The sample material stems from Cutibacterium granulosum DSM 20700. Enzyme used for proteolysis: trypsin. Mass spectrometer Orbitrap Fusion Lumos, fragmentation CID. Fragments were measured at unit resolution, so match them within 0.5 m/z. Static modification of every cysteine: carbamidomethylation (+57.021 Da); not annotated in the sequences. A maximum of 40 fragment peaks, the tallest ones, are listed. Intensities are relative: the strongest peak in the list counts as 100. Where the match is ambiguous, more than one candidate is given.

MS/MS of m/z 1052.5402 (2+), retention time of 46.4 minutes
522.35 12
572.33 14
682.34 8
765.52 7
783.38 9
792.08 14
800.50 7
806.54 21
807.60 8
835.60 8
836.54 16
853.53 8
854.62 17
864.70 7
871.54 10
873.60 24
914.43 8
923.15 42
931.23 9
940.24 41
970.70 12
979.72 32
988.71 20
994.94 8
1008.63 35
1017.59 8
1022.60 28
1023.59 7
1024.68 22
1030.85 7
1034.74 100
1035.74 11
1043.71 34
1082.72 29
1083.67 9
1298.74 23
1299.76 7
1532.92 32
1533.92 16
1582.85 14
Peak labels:
y4	522.35
y9	1082.72
y13	1532.92
y17++	940.24
y18++	988.71
b6	572.33
b10	1022.60
b15	1582.85
b15++	792.08
b16++	873.60
b17++	923.15
y17-H2O++	931.23
b16-H2O++	864.70
b8 or y7	806.54
b18++ or y18-H2O++	979.72
y11 or b12	1298.74
p-H2O++	1043.71
b10 M+1	1023.59
y9 M+1	1083.67
y13 M+1	1533.92
Top hit: KPGSTTPHTDFEGQVYVLK (prob. 99%)
Formula: C95H146N24O30
Calculated mass: 2103.0637 Da
Explained intensity: 57%
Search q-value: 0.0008
Protein match: Elongation factor Tu (tuf, U1G9Y4)
Species: Cutibacterium granulosum
Peptide ends: one end was not made by the enzyme
Residues the ladder does not order: G3-T6, P7-D10, F11-V15, L18-K19